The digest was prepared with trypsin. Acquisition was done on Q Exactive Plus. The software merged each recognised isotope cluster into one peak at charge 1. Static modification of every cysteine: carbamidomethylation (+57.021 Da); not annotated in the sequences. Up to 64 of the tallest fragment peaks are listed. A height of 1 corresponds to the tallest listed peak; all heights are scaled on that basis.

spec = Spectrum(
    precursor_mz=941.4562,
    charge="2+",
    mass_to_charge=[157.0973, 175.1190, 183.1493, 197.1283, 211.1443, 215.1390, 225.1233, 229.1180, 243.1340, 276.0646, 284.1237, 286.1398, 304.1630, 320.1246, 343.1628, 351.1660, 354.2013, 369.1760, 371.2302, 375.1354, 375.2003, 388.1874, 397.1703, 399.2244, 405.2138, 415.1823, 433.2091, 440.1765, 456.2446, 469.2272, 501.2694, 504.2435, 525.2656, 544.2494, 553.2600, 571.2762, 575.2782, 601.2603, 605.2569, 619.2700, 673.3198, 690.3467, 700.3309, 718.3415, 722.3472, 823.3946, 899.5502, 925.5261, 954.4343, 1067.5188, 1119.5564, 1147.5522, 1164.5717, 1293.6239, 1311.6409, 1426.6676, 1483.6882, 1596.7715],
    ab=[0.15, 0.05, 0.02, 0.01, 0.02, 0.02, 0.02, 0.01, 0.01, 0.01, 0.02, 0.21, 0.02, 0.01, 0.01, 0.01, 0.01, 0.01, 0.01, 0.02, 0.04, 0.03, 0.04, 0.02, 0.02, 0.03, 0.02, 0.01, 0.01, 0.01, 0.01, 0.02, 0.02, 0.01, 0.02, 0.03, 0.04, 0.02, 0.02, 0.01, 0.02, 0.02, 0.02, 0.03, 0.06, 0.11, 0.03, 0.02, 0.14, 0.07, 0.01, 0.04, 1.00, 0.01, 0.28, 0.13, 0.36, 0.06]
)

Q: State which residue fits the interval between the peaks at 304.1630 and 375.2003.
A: Measured gap 71.0373 versus residue mass 71.0371: a match to alanine (A).

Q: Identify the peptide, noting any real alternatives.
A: GVELGDFPIMTFAEAER (confidence 0.99)

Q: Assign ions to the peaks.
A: y10 at 1164.5717 | y13 at 1483.6882 | y11 at 1311.6409 | b3 at 286.1398 | b2 at 157.0973 | y8 at 954.4343 | y12 at 1426.6676 | y7 at 823.3946 | y9 at 1067.5188 | y6 at 722.3472 | y14 at 1596.7715 | y1 at 175.1190 | y3 at 375.2003 | y10-17 at 1147.5522 | y5 at 575.2782 | b7 at 718.3415 | int. ELGD at 415.1823 | b6 at 571.2762 | b7-18 at 700.3309 | y4 at 504.2435 | b6-18 at 553.2600 | int. LGDF at 433.2091 | int. EL-28 at 215.1390 | b4 at 399.2244 | int. PI-28 at 183.1493 | int. EL-18 at 225.1233 | y2 at 304.1630 | int. PI at 211.1443 | a7 at 690.3467 | int. GDF at 320.1246 | int. EL at 243.1340 | y11-18 at 1293.6239 | a4 at 371.2302 | b5 at 456.2446 | int. VE at 229.1180

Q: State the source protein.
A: Aspartate--tRNA ligase (aspS, A0A7H8UFR6), residues 261 to 277 (not unique: other genes encoding it, 1).

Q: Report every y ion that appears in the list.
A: y1, y2, y3, y4, y5, y6, y7, y8, y9, y10, y11, y12, y13 and y14.